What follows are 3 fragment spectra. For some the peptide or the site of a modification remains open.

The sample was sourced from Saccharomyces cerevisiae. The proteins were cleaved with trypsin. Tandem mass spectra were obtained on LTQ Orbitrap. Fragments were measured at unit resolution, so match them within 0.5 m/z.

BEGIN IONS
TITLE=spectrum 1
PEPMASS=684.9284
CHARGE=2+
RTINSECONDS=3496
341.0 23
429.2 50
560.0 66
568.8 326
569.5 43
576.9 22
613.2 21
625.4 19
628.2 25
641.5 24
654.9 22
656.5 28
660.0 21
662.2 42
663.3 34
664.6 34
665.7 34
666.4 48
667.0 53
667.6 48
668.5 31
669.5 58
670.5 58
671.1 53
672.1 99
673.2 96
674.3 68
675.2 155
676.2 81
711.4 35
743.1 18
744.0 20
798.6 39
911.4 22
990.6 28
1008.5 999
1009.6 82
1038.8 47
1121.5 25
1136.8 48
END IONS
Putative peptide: ILK[Label:13C(6)]PISTENLTK[Label:13C(6)]
P(correct): 0.75
Lower-ranked matches: something else, probability 0.25
Labelled peaks:
b6-NH3 641.5
y6 711.4
y7 798.6
y8 911.4
y9-H2O 990.6
y9 1008.5
y9 M+1 1009.6

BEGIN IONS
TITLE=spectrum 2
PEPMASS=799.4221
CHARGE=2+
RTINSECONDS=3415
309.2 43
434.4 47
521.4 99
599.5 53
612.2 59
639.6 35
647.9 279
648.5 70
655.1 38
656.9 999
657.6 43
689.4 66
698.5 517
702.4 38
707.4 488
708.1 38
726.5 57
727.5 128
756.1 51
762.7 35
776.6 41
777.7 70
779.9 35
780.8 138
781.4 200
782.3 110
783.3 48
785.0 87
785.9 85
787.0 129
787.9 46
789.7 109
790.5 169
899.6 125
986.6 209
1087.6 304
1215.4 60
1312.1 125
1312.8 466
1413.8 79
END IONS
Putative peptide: SPTPQTSTASLSSVTK[Label:13C(6)]
P(correct): 0.99
Calculated monoisotopic mass: 1596.8302 Da
Labelled peaks:
y12-H2O 2+ 599.5
b6 612.2
y13-H2O 2+ 647.9
y13 2+ 656.9
y14-H2O 2+ 698.5
y14 2+ 707.4
y7 727.5
y15 2+ 756.1
y8-NH3 781.4
y8-NH3 M+1 782.3
p-H2O 2+ 790.5
y9 899.6
y10 986.6
y11 1087.6
y13 1312.8
y14 1413.8

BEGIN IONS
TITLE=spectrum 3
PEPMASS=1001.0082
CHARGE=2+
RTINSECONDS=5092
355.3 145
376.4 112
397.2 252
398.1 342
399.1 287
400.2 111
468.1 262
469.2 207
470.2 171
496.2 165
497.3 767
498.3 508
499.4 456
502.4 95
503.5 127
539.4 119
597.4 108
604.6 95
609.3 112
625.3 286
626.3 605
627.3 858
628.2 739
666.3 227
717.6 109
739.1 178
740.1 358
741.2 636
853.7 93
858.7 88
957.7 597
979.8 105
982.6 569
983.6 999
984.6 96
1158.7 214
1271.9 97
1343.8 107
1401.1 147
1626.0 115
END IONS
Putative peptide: not identified